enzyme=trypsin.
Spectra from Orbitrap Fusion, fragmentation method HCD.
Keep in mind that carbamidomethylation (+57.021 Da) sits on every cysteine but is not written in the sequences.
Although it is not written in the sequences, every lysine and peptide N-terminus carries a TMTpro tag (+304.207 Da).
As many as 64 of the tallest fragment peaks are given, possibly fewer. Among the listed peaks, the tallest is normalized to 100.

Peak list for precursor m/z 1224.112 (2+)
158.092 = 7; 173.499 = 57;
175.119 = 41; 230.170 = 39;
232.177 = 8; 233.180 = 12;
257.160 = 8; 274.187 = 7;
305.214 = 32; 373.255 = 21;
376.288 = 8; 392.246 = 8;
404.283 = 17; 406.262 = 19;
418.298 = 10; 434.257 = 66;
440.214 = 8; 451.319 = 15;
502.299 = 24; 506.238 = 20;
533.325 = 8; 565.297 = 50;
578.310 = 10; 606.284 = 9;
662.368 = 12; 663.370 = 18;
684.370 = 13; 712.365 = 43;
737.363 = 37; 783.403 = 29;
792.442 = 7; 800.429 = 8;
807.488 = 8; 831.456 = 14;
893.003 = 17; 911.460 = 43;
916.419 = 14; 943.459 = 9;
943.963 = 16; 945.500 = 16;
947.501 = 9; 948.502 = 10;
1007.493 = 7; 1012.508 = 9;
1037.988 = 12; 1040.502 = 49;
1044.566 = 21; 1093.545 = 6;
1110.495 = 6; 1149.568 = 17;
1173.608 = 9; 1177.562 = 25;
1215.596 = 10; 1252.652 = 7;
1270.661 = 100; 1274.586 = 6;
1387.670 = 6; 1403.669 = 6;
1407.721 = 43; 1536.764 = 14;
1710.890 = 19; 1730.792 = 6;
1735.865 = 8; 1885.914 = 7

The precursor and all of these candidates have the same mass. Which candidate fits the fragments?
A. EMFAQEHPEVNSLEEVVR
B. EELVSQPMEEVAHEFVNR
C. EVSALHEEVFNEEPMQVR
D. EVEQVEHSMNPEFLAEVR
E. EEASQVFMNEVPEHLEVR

(A)
How many b and y ions match? 22 for A, 3 for B, 5 for C, 6 for D and 5 for E.

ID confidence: 99%
Fragment assignments:
158.092,y1-NH3
175.119,y1
257.160,y2-NH3
274.187,y2
305.214,whole tag
373.255,y3
406.262,a1
434.257,b1
440.214,PEVN internal
502.299,y4
565.297,b2
684.370,a3
712.365,b3
783.403,b4
831.456,y7
911.460,b5
945.500,y8
1007.493,y17^2+
1012.508,a6
1037.988,b15^2+
1040.502,b6
1044.566,y9
1149.568,a7
1173.608,y10
1177.562,b7
1215.596,prec-NH3^2+
1252.652,y11-H2O
1270.661,y11
1403.669,b9
1407.721,y12
1536.764,y13
1735.865,y15